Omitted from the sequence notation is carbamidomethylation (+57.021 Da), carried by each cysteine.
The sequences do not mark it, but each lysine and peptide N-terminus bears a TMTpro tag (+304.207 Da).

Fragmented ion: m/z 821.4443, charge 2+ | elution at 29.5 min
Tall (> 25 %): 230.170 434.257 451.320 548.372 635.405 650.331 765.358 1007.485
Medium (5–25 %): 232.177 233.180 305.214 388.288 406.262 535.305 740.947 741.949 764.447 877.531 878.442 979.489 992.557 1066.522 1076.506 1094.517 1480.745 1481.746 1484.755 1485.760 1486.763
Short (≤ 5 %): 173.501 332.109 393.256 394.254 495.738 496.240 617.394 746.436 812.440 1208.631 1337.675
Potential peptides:
  ETDDIESPK: confident, 99%
Modifications: only the fixed ones | Elemental formula: C58[13C]14H118N12[15N]4O26 | Monoisotopic mass: 1640.8754 Da | Precursor error: -0.8 ppm | Intensity explained: 75% | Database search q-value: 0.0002
Ion assignments:
whole tag	305.214
int. TDD	332.109
a(1)	406.262
b(1)	434.257
y(1)	451.320
b(2)	535.305
y(2)	548.372
y(3)-18	617.394
y(3)	635.405
b(3)	650.331
y(4)-18	746.436
y(4)	764.447
b(4)	765.358
precursor-18^2	812.440
y(5)	877.531
b(5)	878.442
a(6)	979.489
y(6)	992.557
b(6)	1007.485
a(7)	1066.522
b(7)-18	1076.506
b(7)	1094.517
y(8)	1208.631

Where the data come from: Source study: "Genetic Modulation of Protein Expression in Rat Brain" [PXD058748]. This sample is of Rattus norvegicus origin. Sample conditions: material: whole brain. The enzyme used for digestion was trypsin. Instrument: Orbitrap Fusion; fragmentation: HCD.